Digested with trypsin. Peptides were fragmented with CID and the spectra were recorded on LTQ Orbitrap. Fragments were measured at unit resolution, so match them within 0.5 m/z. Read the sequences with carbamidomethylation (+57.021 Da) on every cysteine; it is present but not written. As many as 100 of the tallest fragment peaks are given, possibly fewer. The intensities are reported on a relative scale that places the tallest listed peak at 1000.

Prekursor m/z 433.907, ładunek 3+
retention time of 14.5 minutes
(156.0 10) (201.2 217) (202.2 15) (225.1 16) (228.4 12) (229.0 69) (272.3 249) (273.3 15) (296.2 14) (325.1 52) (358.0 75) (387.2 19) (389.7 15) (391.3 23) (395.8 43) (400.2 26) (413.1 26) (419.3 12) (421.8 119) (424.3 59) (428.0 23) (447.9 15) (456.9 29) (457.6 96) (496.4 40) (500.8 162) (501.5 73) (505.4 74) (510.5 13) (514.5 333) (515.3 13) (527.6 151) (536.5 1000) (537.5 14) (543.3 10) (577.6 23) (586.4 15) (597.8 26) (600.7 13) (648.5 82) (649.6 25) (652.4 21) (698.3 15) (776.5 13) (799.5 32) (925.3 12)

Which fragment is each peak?
y6 at 648.5, y6^2 at 325.1, y8^2 at 457.6, y9^2 at 500.8, y10^2 at 536.5, y10^3 at 358.0, b2 at 229.0, b6 at 652.4, b11^2 at 577.6, a2 at 201.2, a3 at 272.3, y10-H2O^2 or y10-NH3^2 at 527.6, parent-H2O^3 at 428.0, y6+i at 649.6

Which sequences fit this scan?
DIASHKPGVFTK
Estimated confidence: secure, 99%
Next best: none in contention

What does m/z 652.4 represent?
The annotation at m/z 652.4 is b6, which stands for the first 6 residues (DIASHK), charge 1+.

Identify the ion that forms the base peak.
mz=536.5; ion=y10^2; description=the last 10 residues (ASHKPGVFTK), charge 2+

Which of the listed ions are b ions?
b2, b6 and b11.

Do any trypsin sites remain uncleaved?
Zero.